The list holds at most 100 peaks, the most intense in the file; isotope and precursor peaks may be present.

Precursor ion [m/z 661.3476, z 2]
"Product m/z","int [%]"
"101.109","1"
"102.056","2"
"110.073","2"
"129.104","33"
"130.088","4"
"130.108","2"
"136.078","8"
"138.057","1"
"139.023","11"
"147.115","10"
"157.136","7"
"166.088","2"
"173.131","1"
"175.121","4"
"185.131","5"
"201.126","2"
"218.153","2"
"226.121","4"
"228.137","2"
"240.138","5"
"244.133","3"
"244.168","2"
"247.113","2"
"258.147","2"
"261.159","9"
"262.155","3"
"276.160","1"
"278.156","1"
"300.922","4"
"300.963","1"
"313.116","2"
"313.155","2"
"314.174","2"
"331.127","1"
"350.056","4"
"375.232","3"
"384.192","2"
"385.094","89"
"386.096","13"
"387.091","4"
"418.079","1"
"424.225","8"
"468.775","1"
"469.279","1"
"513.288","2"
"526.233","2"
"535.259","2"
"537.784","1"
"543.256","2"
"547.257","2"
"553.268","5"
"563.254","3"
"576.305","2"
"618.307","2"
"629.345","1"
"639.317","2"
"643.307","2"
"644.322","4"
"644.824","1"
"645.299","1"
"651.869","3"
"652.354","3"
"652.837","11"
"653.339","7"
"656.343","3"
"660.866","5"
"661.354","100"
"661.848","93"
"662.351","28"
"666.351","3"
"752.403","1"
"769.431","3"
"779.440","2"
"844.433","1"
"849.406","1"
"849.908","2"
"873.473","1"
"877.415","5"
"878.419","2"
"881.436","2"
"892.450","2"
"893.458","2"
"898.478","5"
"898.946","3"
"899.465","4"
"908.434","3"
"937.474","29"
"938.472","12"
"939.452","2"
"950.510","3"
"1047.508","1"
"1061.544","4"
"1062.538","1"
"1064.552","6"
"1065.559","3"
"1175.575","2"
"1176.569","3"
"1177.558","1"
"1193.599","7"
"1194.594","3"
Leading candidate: KENGNLLEYNK
Estimated confidence: confident
Calculated mass: 1320.6674 Da
Precursor mass error: +10.0 ppm
Cleavages seen: 9 of 10
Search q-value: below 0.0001
Marked peaks: 147.12 y1, 261.16 y2, 424.23 y3, 553.27 y4, 666.35 y5, 779.44 y6, 950.51 y8, 1064.55 y9, 1193.60 y10, 258.15 b2, 543.26 b5, 656.34 b6, 769.43 b7, 898.48 b8, 1061.54 b9, 1175.58 b10, 129.10 y1-H2O, 130.09 y1-NH3, 244.13 y2-NH3, 535.26 y4-H2O, 1047.51 y9-NH3, 1176.57 y10-NH3, 240.14 b2-H2O, 526.23 b5-NH3, 639.32 b6-NH3, 752.40 b7-NH3, 881.44 b8-NH3, 101.11 a1, 652.35 parent-H2O 2+, 652.84 parent-NH3 2+, 661.35 parent 2+, 102.06 immonium E, 136.08 immonium Y, 130.11 y1-H2O iso1, 653.34 parent-NH3 2+ iso1, 1065.56 y9 iso1, 1194.59 y10 iso1

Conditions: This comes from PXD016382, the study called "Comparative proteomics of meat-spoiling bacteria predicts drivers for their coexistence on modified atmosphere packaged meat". Experimental condition: material: bacterial cells; medium: meat simulation medium; time: exponential growth phase. Peptides were produced with trypsin as the protease. These are HCD spectra acquired on Q Exactive HF-X.